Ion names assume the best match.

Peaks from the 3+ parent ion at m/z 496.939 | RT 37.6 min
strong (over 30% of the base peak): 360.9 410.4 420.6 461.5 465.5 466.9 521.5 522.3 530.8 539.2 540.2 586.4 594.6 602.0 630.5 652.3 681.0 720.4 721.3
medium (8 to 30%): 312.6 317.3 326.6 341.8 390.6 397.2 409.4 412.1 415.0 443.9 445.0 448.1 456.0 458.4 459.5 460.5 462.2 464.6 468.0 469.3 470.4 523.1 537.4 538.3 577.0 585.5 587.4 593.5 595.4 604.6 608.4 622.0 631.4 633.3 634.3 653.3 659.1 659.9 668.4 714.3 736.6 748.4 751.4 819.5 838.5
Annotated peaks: 397.2 = y3; 633.3 = y5; 720.4 = y6; 360.9 = y6(2+); 819.5 = y7; 410.4 = y7(2+); 466.9 = y8(2+); 530.8 = y9(2+); 630.5 = y11(2+); 681.0 = y12(2+); 721.3 = y6 M+1
Ranked matches:
#1 QTAQQIVSHVQNK[Label:13C(6)15N(2)] - near certain
PTMs: a heavy SILAC label on K13
Elemental formula: C56[13C]6H105N19[15N]2O21
Theoretical neutral mass: 1487.7936 Da
Bonds covered: 8 of 12
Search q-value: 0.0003
Source protein: Constitutive coactivator of PPAR-gamma-like protein 1 (FAM120A, Q9NZB2)
Location: 117-129
Stretches of unproven order: A3-Q4, H9-V10, Q11-K13

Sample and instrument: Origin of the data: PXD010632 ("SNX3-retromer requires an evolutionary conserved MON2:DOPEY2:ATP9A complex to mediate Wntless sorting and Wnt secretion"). The sample originates from Homo sapiens. The sample: strain: RPE-1; material: cell lysate; extract: GFP nanotrap immunoprecipitation; silac channels: GFP (light), GFP-SNX3 (medium), GFP-SNX12 (heavy). Digested with trypsin. MS2 spectra: CID, acquired on LTQ Orbitrap Velos. Fragment m/z values are accurate only to about 0.5.